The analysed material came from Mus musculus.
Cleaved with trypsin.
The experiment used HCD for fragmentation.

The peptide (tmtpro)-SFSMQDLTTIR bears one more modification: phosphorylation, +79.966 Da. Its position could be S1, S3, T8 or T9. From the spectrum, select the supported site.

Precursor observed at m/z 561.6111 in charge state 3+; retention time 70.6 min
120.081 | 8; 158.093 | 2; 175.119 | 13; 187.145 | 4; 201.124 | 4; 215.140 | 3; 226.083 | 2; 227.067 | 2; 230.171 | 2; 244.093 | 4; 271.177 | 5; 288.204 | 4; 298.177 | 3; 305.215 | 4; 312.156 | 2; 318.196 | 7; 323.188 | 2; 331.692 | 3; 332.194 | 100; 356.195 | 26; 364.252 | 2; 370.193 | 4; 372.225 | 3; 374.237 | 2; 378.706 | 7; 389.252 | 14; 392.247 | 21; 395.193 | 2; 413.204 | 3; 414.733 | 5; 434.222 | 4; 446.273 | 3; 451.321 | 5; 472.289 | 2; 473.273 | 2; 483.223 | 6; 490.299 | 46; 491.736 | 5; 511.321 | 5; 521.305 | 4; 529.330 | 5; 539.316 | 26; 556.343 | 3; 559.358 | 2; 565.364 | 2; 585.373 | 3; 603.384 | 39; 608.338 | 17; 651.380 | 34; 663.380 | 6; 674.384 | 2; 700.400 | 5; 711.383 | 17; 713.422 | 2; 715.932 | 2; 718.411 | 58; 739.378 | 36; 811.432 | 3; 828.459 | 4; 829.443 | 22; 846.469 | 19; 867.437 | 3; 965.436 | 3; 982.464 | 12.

b1 at 392.247 and b2 at 539.316: consistent with S3, not with S1. The modification must be on S3, not on T8, to fit y4 at 490.299, y5 at 603.384 and y6 at 718.411. On the basis of y4 at 490.299, y5 at 603.384 and y6 at 718.411, the site that fits is S3, not T9. The site is S3, and the peptide is written (tmtpro)-SFS(ph)MQDLTTIR.

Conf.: confident
Peak annotations:
718.411 y6
490.299 y4
603.384 y5
739.378 b4-H3PO4
539.316 b2
829.443 y7-NH3
392.247 b1
846.469 y7
608.338 b3-H3PO4
389.252 y3
175.119 y1
982.464 b6-H3PO4
120.081 Imm-F
511.321 a2
271.177 y2-NH3
414.733 y7-H2O(2+)
700.400 y6-H2O
288.204 y2
244.093 internal QD
828.459 y7-H2O
521.305 b2-H2O
187.145 internal LT-CO
305.215 whole tag
585.373 y5-H2O
372.225 y3-NH3
215.140 internal LT
867.437 b5-H3PO4
473.273 y4-NH3
472.289 y4-H2O
158.093 y1-NH3
364.252 a1